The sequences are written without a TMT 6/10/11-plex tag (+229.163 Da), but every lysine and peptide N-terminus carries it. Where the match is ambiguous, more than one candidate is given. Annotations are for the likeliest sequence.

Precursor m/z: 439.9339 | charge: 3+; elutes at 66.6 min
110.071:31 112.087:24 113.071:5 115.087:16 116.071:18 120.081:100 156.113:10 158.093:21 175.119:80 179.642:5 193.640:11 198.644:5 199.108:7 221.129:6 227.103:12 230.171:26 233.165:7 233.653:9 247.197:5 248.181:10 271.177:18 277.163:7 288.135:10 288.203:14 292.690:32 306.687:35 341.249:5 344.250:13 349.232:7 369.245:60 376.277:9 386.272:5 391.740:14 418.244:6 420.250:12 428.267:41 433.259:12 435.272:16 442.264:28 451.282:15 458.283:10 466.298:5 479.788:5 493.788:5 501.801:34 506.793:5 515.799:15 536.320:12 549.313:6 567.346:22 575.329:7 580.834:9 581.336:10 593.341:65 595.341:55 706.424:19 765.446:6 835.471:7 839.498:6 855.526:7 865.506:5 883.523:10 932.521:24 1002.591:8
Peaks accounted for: 175.119 [y1] | 288.203 [y2] | 435.272 [y3] | 536.320 [y4] | 593.341 [y5] | 706.424 [y6] | 835.471 [y7] | 932.521 [y8] | 386.272 [b1] | 193.640 [b1++] | 306.687 [b3++] | 391.740 [b5++] | 883.523 [b6] | 442.264 [b6++] | 515.799 [b7++] | 158.093 [y1-NH3] | 271.177 [y2-NH3] | 575.329 [y5-H2O] | 466.298 [b2-NH3] | 233.653 [b2-NH3++] | 595.341 [b3-NH3] | 765.446 [b5-NH3] | 865.506 [b6-H2O] | 433.259 [b6-H2O++] | 506.793 [b7-H2O++] | 855.526 [a6] | 199.108 [internal PE-CO] | 227.103 [internal PE] | 112.087 [Imm-R-NH3] | 120.081 [Imm-F] | 230.171 [intact tag]
Rank 1: RPEIGTFLR [0.99]
Formula: C57[13C]4H101N16[15N]O15 | Monoisotopic mass: 1316.7768 Da | Error: +2.4 ppm | Bond coverage: 8 of 8 | Protein match: Transmembrane protein 245 (TMEM245, Q9H330) | Protein positions: 339-347 | Measured neutral mass: 1316.780 Da

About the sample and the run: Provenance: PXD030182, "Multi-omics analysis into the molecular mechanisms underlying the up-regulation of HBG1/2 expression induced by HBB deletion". Derived from Homo sapiens. Experimental condition: strain: HUDEP2; material: cells; mixed conditions: wild type and HBB knockout. Protein cleavage by trypsin. The mass spectrometer used was LTQ Orbitrap, with HCD as the fragmentation method.